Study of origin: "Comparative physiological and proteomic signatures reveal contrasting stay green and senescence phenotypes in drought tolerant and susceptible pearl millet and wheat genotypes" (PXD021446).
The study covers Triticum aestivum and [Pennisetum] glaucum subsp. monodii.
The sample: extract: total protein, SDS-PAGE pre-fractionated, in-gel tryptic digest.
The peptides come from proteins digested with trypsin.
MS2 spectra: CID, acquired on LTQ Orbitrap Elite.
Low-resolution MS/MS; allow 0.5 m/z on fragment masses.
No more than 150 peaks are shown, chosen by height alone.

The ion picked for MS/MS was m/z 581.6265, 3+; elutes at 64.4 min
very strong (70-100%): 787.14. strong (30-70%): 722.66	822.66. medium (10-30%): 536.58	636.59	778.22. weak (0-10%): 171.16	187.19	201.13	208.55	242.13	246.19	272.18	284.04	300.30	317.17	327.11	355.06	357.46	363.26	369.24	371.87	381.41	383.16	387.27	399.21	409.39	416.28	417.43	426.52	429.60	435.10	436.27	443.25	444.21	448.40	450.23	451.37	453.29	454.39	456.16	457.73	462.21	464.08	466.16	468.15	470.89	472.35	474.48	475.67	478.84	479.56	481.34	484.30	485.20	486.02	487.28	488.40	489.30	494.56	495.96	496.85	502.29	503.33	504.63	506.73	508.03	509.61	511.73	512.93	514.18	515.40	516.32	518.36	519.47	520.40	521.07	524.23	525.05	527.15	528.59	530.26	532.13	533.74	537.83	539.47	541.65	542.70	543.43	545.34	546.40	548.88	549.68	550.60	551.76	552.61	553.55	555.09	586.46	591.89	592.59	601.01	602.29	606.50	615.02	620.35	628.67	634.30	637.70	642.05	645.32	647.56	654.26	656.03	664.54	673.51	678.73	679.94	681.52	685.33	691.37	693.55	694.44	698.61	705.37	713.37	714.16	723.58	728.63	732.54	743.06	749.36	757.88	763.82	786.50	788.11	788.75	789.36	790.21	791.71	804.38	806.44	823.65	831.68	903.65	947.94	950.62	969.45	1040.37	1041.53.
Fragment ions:
mz,ion
416.28,y4
371.87,y7++ +RAV
429.60,y8++ +D
478.84,y9++ +V
536.58,y10++ +D
601.01,y11++ +E
636.59,y12++ +A
722.66,y14++ +GD
787.14,y15++ +E
822.66,y16++ +A
548.88,y16+++
615.02,b12++
778.22,y15-H2O++ or y15-NH3++
417.43,y4 isotope
Sequence: VAEGDAEDVDRAVVAAR
Assignment confidence: 0.99
PTMs: none
Chemical formula: C71H119N23O28
Intensity explained: 68%
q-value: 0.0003
Order not fixed by the main ion series: G4-D5, R11-A12, V14-R17